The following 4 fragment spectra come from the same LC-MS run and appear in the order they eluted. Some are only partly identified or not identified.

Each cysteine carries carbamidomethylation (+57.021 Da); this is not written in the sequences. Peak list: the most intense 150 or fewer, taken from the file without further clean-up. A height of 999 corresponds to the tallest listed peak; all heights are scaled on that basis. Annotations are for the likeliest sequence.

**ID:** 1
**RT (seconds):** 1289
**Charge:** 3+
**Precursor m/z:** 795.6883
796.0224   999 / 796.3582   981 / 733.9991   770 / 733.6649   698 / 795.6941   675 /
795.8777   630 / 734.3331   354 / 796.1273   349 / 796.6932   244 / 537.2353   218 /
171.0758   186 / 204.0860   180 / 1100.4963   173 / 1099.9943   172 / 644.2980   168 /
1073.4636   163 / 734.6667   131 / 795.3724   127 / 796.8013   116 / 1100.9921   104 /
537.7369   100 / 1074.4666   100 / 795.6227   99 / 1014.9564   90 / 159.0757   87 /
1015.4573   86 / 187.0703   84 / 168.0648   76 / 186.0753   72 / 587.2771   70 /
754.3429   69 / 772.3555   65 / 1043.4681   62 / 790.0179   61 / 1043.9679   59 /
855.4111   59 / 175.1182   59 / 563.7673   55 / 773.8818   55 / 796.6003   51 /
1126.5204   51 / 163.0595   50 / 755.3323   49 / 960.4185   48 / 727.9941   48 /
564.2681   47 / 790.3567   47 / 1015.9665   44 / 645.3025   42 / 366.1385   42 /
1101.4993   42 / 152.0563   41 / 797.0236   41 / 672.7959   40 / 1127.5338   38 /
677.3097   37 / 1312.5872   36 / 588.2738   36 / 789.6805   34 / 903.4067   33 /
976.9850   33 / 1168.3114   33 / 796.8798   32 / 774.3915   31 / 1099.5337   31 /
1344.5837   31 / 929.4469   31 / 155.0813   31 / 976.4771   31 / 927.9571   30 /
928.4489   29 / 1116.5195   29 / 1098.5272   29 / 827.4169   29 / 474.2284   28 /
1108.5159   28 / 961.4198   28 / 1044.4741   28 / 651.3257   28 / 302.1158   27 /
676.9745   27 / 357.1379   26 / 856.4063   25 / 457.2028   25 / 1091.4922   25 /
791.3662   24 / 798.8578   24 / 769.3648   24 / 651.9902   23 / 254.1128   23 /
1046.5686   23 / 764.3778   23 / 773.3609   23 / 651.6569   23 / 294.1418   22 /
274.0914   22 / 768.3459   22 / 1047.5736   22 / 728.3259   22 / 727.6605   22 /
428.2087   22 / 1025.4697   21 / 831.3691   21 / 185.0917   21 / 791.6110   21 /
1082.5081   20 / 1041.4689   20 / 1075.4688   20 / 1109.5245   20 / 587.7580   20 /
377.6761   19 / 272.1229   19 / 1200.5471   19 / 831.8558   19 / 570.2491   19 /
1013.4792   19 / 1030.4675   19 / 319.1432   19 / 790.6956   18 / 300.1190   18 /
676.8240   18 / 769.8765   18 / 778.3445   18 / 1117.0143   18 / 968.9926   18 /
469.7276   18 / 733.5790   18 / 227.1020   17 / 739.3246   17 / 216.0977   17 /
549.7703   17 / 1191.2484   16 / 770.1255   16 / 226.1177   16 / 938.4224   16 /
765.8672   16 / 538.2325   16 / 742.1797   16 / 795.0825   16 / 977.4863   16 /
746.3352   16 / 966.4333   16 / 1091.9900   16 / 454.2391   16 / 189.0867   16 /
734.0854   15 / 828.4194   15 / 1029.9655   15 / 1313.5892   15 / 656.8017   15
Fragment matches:
m/z 733.9991: y22+++ isotope
m/z 733.6649: y22+++
m/z 734.3331: y22+++ 2nd isotope
m/z 537.2353: y10++
m/z 171.0758: int P[+15.9949]G
m/z 1100.4963: y22++ isotope
m/z 1099.9943: y22++
m/z 644.2980: y6+
m/z 1073.4636: y10+
m/z 734.6667: y22+++ 3rd isotope
m/z 1100.9921: y22++ 2nd isotope
m/z 537.7369: y10++ isotope
m/z 1074.4666: y10+ isotope
m/z 1014.9564: y20++
m/z 159.0757: a2+
m/z 1015.4573: y20++ isotope
m/z 187.0703: b2+
m/z 587.2771: y5+
m/z 754.3429: y7-H2O+
m/z 772.3555: y7+
m/z 1043.4681: y21++
m/z 790.0179: prec-NH3+++
m/z 1043.9679: y21++ isotope
m/z 175.1182: y1+
m/z 755.3323: y7-NH3+
m/z 960.4185: y9+
m/z 790.3567: prec-NH3+++ isotope
m/z 1015.9665: y20++ 2nd isotope
m/z 645.3025: y6+ isotope
m/z 1101.4993: y22++ 3rd isotope
m/z 672.7959: y13++
m/z 1312.5872: b14+
m/z 789.6805: prec-H2O+++
m/z 903.4067: y8+
m/z 1344.5837: y13+
m/z 155.0813: int GP
m/z 474.2284: y4+
m/z 961.4198: y9+ isotope
m/z 1044.4741: y21++ 2nd isotope
m/z 302.1158: int P[+15.9949]GM
m/z 357.1379: b4+
m/z 457.2028: y4-NH3+
m/z 1091.4922: y22-NH3++
m/z 773.3609: y7+ isotope
m/z 294.1418: y5++
m/z 831.3691: y16++
m/z 1041.4689: b11+
m/z 1075.4688: y10+ 2nd isotope
m/z 587.7580: y11++
m/z 377.6761: y7-H2O++
m/z 272.1229: a3+
m/z 570.2491: y5-NH3+
m/z 1013.4792: a11+
m/z 790.6956: prec-NH3+++ 2nd isotope
m/z 300.1190: b3+
m/z 227.1020: int P[+15.9949]P[+15.9949]
m/z 746.3352: y14++
m/z 966.4333: y19++
m/z 1091.9900: y22-NH3++ isotope
m/z 1313.5892: b14+ isotope
m/z 656.8017: b14++
Peptide call: GEP[+15.9949]GPGGRP[+15.9949]GFP[+15.9949]GTP[+15.9949]GMQGP[+15.9949]P[+15.9949]GER
Estimated confidence: more likely than not, 70%
Alternatives: none close

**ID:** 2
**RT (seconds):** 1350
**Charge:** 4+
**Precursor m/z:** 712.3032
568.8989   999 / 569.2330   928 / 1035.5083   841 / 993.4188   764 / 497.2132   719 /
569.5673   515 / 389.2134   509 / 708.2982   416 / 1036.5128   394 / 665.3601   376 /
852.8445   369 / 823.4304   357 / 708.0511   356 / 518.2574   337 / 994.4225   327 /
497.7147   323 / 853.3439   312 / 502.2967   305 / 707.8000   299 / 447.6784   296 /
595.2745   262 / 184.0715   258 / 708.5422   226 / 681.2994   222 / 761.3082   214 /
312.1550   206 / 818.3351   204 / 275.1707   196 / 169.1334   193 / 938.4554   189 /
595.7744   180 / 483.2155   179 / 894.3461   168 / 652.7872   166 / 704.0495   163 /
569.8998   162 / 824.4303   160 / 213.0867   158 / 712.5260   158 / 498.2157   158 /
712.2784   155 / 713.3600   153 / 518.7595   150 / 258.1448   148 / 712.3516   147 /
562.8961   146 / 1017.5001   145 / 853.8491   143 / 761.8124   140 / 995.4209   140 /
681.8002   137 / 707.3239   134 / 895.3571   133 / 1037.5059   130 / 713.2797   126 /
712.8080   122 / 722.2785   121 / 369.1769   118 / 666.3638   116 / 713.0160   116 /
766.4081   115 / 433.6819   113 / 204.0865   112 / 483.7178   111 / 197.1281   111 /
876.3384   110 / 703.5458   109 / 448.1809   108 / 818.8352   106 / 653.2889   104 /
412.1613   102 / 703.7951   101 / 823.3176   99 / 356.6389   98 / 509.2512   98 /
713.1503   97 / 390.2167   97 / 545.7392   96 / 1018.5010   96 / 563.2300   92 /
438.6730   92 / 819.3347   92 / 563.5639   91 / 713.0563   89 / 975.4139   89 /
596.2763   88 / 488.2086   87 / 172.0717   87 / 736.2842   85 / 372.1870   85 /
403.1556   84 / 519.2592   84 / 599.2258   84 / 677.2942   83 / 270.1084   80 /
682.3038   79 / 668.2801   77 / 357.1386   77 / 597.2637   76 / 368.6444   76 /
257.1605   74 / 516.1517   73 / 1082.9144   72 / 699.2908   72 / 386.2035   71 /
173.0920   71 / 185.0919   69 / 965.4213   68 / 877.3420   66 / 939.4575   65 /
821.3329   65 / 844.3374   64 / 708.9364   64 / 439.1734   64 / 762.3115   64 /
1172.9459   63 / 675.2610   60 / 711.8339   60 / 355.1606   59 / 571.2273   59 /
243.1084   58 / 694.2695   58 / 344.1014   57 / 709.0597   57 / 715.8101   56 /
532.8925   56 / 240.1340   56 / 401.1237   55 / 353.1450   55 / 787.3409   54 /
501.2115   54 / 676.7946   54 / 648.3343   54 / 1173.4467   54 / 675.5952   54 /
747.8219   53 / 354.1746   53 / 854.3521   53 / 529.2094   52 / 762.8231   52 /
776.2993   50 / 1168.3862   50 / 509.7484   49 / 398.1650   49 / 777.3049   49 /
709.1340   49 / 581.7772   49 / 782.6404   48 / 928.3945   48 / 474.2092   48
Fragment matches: none made
Peptide call: no confident match

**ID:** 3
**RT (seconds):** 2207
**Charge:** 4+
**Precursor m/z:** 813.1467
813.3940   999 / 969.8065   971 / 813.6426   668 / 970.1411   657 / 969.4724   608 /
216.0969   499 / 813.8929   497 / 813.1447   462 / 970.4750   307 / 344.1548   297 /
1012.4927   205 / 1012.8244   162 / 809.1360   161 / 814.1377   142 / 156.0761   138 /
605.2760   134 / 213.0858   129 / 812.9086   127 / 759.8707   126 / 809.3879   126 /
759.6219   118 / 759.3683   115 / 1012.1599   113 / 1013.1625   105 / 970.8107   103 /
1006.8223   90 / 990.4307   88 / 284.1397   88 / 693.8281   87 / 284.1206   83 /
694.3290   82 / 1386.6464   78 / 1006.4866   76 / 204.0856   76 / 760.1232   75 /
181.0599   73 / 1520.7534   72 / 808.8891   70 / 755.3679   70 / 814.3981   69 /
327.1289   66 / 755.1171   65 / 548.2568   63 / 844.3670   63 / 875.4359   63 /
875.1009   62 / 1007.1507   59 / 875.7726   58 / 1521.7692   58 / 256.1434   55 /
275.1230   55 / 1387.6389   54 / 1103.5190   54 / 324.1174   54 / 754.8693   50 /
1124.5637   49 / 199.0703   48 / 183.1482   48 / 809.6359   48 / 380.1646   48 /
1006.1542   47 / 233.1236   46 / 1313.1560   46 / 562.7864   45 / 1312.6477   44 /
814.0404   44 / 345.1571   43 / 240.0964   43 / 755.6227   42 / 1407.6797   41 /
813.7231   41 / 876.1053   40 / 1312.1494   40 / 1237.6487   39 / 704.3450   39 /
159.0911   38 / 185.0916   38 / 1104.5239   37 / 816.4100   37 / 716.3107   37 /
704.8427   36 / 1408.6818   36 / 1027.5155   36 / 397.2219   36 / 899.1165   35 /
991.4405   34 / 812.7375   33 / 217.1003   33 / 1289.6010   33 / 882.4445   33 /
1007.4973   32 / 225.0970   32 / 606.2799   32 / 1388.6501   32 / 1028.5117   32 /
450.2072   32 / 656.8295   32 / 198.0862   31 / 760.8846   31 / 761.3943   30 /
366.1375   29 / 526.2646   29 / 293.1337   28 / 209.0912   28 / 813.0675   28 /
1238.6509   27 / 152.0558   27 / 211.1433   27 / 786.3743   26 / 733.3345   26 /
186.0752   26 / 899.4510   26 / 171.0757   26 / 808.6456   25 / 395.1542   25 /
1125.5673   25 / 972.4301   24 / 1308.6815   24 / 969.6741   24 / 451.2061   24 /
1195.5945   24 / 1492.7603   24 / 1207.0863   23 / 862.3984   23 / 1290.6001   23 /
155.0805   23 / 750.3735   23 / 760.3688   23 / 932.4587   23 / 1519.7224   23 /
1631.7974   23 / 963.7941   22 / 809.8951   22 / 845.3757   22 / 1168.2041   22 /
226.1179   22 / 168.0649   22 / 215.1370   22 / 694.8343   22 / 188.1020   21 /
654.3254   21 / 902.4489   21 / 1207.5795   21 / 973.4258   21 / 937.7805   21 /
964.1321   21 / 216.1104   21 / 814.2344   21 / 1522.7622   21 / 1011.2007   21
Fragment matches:
m/z 813.3940: prec++++ isotope
m/z 969.8065: y27+++ isotope
m/z 813.6426: prec++++ 2nd isotope
m/z 970.1411: y27+++ 2nd isotope
m/z 969.4724: y27+++
m/z 216.0969: b2+
m/z 813.8929: prec++++ 3rd isotope
m/z 813.1447: prec++++
m/z 970.4750: y27+++ 3rd isotope
m/z 344.1548: b3+
m/z 1012.4927: y28+++ isotope
m/z 1012.8244: y28+++ 2nd isotope
m/z 809.1360: prec-NH3++++ isotope
m/z 156.0761: y1+
m/z 605.2760: y6+
m/z 213.0858: int PD
m/z 759.8707: y28++++ 2nd isotope
m/z 809.3879: prec-NH3++++ 2nd isotope
m/z 759.6219: y28++++ isotope
m/z 759.3683: y28++++
m/z 1012.1599: y28+++
m/z 1013.1625: y28+++ 3rd isotope
m/z 990.4307: y9+
m/z 284.1397: int PW
m/z 693.8281: y12++
m/z 284.1206: int PDA
m/z 694.3290: y12++ isotope
m/z 1386.6464: y12+
m/z 760.1232: y28++++ 3rd isotope
m/z 808.8891: prec-NH3++++
m/z 327.1289: b3-NH3+
m/z 548.2568: y5+
m/z 844.3670: y8-NH3+
m/z 875.4359: y24+++ isotope
m/z 875.1009: y24+++
m/z 875.7726: y24+++ 2nd isotope
m/z 256.1434: int PW-CO
m/z 275.1230: y2-H2O+
m/z 1387.6389: y12+ isotope
m/z 1103.5190: y10+
m/z 199.0703: b2-NH3+
m/z 183.1482: int PL-CO
m/z 809.6359: prec-NH3++++ 3rd isotope
m/z 380.1646: y3+
m/z 1313.1560: y24++ 2nd isotope
m/z 1312.6477: y24++ isotope
m/z 345.1571: b3+ isotope
m/z 876.1053: y24+++ 3rd isotope
m/z 1312.1494: y24++
m/z 159.0911: W immonium
m/z 185.0916: int PD-CO
m/z 1104.5239: y10+ isotope
m/z 716.3107: y7-NH3+
m/z 397.2219: int LPW
m/z 991.4405: y9+ isotope
m/z 217.1003: b2+ isotope
m/z 1289.6010: y11+
m/z 225.0970: int SH
m/z 606.2799: y6+ isotope
m/z 1388.6501: y12+ 2nd isotope
m/z 198.0862: b2-H2O+
m/z 526.2646: int ELPW
m/z 293.1337: y2+
m/z 211.1433: int PL
m/z 733.3345: y7+
m/z 808.6456: prec-H2O++++
m/z 972.4301: y9-H2O+
m/z 1207.0863: y22++
m/z 1290.6001: y11+ isotope
m/z 155.0805: int GP
m/z 750.3735: y13++
m/z 932.4587: b18++
m/z 845.3757: y8-NH3+ isotope
m/z 226.1179: int QP
m/z 694.8343: y12++ 2nd isotope
m/z 188.1020: a2+
m/z 654.3254: int PWLEQ
m/z 1207.5795: y22++ isotope
m/z 973.4258: y9-H2O+ isotope
Peptide call: SQQPDAPLGTGANRDLELPWLEQQGPASHH
Estimated confidence: almost certain, 99%
Alternatives: none close
Backbone bonds with an ion: 15 of 29
Cleavage: one end was not made by the enzyme

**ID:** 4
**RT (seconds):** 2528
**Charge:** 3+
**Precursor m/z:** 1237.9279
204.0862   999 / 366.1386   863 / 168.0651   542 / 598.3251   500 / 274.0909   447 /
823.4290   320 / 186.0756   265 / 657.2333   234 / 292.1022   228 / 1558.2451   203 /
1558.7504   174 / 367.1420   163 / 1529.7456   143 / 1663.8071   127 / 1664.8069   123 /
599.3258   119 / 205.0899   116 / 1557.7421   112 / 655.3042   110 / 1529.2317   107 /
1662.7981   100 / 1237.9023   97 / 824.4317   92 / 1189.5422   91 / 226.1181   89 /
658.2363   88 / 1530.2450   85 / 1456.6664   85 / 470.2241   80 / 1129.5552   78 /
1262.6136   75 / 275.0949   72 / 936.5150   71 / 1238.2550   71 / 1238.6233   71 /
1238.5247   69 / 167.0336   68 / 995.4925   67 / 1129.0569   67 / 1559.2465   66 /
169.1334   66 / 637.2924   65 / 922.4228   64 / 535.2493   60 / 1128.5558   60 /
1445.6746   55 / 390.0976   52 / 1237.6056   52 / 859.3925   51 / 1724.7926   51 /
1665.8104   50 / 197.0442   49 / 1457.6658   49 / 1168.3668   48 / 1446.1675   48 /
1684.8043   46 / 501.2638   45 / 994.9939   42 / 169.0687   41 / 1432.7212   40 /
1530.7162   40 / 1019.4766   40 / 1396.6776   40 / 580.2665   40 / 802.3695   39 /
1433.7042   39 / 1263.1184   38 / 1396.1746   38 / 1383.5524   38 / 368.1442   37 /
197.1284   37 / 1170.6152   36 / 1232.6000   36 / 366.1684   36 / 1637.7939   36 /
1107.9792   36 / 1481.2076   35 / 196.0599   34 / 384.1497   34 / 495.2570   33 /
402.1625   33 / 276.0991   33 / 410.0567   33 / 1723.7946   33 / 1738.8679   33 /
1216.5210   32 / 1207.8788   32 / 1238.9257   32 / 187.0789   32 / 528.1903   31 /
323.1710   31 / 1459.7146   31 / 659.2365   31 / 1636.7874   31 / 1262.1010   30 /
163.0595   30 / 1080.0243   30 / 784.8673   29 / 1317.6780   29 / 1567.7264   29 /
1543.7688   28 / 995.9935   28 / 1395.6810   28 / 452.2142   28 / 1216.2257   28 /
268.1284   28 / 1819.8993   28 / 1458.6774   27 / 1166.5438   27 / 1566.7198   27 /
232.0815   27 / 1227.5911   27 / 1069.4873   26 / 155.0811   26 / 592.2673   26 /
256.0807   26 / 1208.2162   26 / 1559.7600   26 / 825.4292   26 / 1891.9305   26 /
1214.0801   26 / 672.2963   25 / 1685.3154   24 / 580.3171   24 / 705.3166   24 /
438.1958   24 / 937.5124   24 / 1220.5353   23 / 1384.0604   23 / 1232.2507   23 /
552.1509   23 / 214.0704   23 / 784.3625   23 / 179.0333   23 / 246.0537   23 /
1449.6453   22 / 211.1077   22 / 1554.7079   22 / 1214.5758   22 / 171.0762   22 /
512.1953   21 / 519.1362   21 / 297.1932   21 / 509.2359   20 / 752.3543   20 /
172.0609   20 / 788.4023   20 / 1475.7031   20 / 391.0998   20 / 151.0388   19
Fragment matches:
m/z 598.3251: y5+
m/z 823.4290: y7+
m/z 1558.2451: y31++ isotope
m/z 1558.7504: y31++ 2nd isotope
m/z 1529.7456: y30++ isotope
m/z 599.3258: y5+ isotope
m/z 1557.7421: y31++
m/z 655.3042: b8+
m/z 1529.2317: y30++
m/z 824.4317: y7+ isotope
m/z 1189.5422: b14+
m/z 226.1181: int AGP
m/z 1530.2450: y30++ 2nd isotope
m/z 1456.6664: b17+
m/z 1129.5552: y21++ 2nd isotope
m/z 1262.6136: y24++ isotope
m/z 936.5150: y8+
m/z 995.4925: y18++ isotope
m/z 1129.0569: y21++ isotope
m/z 1559.2465: y31++ 3rd isotope
m/z 637.2924: b8-H2O+
m/z 922.4228: b11+
m/z 535.2493: int PP[+15.9949]GPP[+15.9949]G
m/z 1128.5558: y21++
m/z 1724.7926: b20+ isotope
m/z 1457.6658: b17+ isotope
m/z 501.2638: y4+
m/z 994.9939: y18++
m/z 1432.7212: y12+
m/z 1019.4766: b12+
m/z 1396.6776: y27++ 2nd isotope
m/z 580.2665: b7-H2O+
m/z 1263.1184: y24++ 2nd isotope
m/z 1396.1746: y27++ isotope
m/z 1170.6152: y10+
m/z 1637.7939: y14+ isotope
m/z 384.1497: b5-H2O+
m/z 495.2570: int FSFL
m/z 402.1625: b5+
m/z 1723.7946: b20+
m/z 323.1710: int PQP
m/z 1636.7874: y14+
m/z 1262.1010: y24++
m/z 1080.0243: y20++
m/z 1317.6780: y11+
m/z 995.9935: y18++ 2nd isotope
m/z 1395.6810: y27++
m/z 452.2142: int PPQE
m/z 268.1284: int GPP[+15.9949]
m/z 1458.6774: b17+ 2nd isotope
m/z 825.4292: y7+ 2nd isotope
m/z 1891.9305: y17+
m/z 580.3171: y5-H2O+
m/z 438.1958: int P[+15.9949]GPP[+15.9949]G
m/z 937.5124: y8+ isotope
m/z 1232.2507: prec-NH3+++
m/z 752.3543: b9+
Peptide call: TGDAGPVGPP[+15.9949]GPP[+15.9949]GPP[+15.9949]GPP[+15.9949]GPPSAGFDFSFLPQPPQEK
Estimated confidence: less likely, 35%
Alternatives: none close

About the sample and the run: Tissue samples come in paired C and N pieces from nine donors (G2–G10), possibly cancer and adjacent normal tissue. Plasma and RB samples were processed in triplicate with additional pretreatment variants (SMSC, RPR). Protease: trypsin. Fragmentation was done with HCD.